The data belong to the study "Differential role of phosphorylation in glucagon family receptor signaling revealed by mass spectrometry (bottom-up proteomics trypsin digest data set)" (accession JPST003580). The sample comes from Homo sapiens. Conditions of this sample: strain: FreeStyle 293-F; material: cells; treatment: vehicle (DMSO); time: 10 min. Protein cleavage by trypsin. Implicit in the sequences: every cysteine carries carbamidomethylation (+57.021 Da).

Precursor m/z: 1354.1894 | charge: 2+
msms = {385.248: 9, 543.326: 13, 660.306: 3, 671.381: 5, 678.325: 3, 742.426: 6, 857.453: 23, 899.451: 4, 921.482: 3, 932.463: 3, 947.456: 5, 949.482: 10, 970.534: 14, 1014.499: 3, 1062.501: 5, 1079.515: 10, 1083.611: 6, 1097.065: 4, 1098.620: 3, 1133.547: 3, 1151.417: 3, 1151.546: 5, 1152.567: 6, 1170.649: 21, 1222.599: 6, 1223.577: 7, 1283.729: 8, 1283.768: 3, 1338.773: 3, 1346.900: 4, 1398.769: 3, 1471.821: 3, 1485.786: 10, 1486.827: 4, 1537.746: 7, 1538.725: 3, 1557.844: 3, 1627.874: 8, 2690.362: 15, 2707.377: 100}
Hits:
1. VAGTWYSLAMAASDISLLDAQSAPLR: 99%
Mods: none | Chemical formula: C120H191N31O38S | Theoretical neutral mass: 2706.3687 Da | Precursor mass error: -1.6 ppm | Explained intensity: 74% | Backbone bonds with an ion: 15 of 25 | Source protein: Beta-lactoglobulin (LGB, P02754) | Protein positions: 31-56 | Order not fixed by the main ion series: V1-W5, S7-A9, S22-R26
Fragment annotation: 543.33 [y5]; 671.38 [y6]; 742.43 [y7]; 857.45 [y8]; 970.53 [y9]; 1083.61 [y10]; 1170.65 [y11]; 1283.73 [y12]; 1398.77 [y13]; 1485.79 [y14]; 1627.87 [y16]; 1097.07 [y21^2]; 678.33 [b6]; 949.48 [b9]; 1151.55 [b11]; 1222.60 [b12]; 1537.75 [b15]; 660.31 [b6-H2O]; 1062.50 [b10-H2O]; 1133.55 [b11-H2O]; 921.48 [a9]; 2707.38 [precursor]